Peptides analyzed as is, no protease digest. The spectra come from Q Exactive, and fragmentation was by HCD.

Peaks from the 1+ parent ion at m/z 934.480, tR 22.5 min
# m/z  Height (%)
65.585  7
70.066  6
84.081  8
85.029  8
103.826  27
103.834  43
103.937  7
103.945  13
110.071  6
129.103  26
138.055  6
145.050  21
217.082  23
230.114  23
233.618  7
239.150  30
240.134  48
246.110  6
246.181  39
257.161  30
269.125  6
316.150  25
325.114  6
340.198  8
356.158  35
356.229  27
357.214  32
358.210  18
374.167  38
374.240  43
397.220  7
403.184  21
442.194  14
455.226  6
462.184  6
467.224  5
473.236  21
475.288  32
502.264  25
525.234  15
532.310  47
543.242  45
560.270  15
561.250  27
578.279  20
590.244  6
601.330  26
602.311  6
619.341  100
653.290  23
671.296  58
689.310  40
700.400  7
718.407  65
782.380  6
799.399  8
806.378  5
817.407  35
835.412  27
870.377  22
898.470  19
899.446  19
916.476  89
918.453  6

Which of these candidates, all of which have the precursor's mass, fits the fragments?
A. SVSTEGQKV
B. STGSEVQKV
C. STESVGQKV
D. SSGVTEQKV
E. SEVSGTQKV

Option E.

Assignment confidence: 99%
Annotation:
y2+	246.181
y3+	374.240
y4+	475.288
y5+	532.310
y6+	619.341
y7+	718.407
b2+	217.082
b3+	316.150
b4+	403.184
b6+	561.250
b7+	689.310
b8+	817.407
y3-H2O+	356.229
y6-H2O+	601.330
y6-NH3+	602.311
y7-H2O+	700.400
b5-H2O+	442.194
b6-H2O+	543.242
b7-H2O+	671.296
b8-H2O+	799.399
precursor-H2O+	916.476
int(TQ)	230.114
int(SGT)	246.110
int(QK)	257.161
int(TQK-H2O)	340.198
int(TQK)	358.210
int(SGTQ)	374.167
imm K-NH3	84.081